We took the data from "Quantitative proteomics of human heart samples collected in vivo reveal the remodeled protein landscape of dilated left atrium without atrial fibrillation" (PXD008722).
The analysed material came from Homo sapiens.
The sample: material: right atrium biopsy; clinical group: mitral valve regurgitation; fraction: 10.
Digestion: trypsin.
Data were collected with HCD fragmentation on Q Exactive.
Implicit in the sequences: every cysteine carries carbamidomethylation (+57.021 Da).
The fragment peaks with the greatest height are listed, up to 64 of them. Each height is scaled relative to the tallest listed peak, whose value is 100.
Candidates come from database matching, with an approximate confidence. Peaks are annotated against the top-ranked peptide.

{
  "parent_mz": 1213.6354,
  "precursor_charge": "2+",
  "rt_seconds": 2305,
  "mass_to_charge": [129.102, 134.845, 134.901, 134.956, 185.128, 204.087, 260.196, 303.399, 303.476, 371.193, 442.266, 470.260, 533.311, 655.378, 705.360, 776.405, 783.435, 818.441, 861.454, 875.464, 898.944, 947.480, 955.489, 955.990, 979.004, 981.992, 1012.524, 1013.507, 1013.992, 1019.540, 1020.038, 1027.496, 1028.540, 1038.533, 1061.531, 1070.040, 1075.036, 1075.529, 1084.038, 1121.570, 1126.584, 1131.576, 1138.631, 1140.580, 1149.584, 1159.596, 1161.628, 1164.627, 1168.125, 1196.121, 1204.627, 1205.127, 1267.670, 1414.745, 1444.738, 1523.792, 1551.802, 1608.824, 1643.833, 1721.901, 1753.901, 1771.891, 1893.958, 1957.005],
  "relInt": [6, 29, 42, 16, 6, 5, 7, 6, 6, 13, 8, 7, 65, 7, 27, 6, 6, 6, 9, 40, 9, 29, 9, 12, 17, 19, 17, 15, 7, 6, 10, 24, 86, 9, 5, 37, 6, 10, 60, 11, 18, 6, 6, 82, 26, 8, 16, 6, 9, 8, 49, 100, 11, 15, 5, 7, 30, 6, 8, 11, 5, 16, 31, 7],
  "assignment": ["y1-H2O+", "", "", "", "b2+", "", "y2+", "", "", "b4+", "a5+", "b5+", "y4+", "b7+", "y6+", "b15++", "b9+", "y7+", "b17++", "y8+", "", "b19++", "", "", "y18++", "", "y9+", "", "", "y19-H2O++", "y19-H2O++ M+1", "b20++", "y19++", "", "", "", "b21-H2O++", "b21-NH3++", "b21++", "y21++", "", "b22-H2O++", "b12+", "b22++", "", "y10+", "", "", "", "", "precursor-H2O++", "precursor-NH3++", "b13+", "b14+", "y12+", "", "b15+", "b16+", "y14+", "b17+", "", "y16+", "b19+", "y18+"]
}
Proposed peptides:
1) LAADVGKGAAQREFHGLGDCIIK (almost certain)
Modified residues: only the fixed ones; Monoisotopic mass: 2425.2536 Da; Error: +1.1 ppm; Bond coverage: 16 of 22; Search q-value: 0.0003; From protein: ADP/ATP translocase 1 (SLC25A4, P12235); Observed mass: 2425.256 Da